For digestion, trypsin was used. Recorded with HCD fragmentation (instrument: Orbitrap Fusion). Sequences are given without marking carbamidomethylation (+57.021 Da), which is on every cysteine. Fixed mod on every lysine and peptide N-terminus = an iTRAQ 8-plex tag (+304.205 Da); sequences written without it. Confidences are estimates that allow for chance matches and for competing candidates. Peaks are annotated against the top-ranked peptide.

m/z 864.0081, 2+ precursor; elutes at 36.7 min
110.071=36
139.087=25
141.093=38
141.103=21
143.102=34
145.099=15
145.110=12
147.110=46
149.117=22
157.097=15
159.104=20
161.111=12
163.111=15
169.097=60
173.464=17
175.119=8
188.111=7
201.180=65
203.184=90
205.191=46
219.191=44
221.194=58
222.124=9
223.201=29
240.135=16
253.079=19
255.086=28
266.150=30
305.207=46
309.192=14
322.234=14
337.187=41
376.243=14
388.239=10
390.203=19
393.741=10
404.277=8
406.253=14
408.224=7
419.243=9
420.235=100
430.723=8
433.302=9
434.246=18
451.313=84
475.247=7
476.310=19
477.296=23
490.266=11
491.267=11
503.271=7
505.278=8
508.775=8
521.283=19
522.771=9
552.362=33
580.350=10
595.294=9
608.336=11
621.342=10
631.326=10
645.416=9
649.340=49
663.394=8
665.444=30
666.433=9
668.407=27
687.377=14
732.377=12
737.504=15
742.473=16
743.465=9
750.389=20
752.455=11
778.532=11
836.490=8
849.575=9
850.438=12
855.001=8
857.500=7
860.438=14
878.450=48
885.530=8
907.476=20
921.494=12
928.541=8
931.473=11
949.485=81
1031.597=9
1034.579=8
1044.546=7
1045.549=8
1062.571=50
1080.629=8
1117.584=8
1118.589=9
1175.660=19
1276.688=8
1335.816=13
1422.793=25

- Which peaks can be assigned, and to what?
  b1 420.235; y1 451.313; b6 949.485; b7 1062.571; b3 649.340; b5 878.450; y2 552.362; y3 665.444; b4 750.389; b2 521.283; b8 1175.660; b5-H2O 860.438; b4-H2O 732.377; a6 921.494; y4 778.532; b6-H2O 931.473; a3 621.342; b3-H2O 631.326; y5 849.575; y1-H2O 433.302; b7-NH3 1045.549; b9 1276.688; precursor-H2O++ 855.001; b7-H2O 1044.546; b2-H2O 503.271

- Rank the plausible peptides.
  DTQTQAILTK (confident)

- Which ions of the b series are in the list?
  b1, b2, b3, b4, b5, b6, b7, b8 and b9.

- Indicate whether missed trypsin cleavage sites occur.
  No, none.

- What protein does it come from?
  COP9 signalosome complex subunit 1 (GPS1, A0A0B8RSV6), residues 235 to 244.